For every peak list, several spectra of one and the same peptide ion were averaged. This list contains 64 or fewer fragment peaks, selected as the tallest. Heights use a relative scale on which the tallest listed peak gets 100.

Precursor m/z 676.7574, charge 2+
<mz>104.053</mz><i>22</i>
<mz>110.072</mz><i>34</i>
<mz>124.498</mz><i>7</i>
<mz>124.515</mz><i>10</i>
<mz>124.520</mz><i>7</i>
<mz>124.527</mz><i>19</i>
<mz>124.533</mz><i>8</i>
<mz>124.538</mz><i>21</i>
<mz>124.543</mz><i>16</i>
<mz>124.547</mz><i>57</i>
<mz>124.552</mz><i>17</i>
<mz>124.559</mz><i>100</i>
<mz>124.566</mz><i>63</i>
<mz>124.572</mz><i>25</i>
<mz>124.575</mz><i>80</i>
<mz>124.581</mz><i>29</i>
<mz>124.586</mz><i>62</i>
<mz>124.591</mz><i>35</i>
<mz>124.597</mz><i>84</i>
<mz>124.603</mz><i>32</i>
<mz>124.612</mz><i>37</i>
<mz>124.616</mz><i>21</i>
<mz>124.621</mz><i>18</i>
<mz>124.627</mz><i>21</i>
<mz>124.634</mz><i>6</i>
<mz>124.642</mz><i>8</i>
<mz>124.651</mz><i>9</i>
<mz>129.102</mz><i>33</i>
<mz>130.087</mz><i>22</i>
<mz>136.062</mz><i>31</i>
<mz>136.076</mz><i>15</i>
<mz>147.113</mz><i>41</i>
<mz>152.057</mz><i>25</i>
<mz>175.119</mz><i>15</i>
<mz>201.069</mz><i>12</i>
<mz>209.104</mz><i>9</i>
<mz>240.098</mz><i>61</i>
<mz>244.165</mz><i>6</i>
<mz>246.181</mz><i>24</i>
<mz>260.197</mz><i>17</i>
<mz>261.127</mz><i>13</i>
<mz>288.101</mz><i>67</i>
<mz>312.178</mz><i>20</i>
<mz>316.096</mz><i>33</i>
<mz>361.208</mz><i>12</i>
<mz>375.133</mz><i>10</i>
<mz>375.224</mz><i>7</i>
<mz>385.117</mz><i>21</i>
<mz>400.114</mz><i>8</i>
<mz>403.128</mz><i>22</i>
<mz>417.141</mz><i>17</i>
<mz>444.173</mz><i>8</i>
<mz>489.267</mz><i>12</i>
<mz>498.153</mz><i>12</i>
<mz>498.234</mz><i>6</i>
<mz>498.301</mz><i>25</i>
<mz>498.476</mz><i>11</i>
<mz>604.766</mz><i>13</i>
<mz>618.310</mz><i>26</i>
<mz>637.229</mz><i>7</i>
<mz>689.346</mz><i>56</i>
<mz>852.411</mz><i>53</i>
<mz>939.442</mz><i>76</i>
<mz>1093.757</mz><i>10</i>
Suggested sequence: DS[Phospho]MSYAEQDVK (0.99)
Calculated mass: 1351.5003 Da | Bonds covered: 8 of 10 | Protein's organism: Escherichia coli | Residues the ladder does not order: D1-M3
Fragment matches: 147.113 is y(1), 246.181 is y(2), 361.208 is y(3), 489.267 is y(4), 618.310 is y(5), 689.346 is y(6), 852.411 is y(7), 939.442 is y(8), 129.102 is y(1)-H2O, 130.087 is y(1)-NH3, 316.096 is b(3)-H3PO4, 403.128 is b(4)-H3PO4, 637.229 is b(6)-H3PO4, 444.173 is int. AEQD, 104.053 is M immonium, 136.076 is Y immonium

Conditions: Biological source: Escherichia coli. Peptide fragmentation: HCD.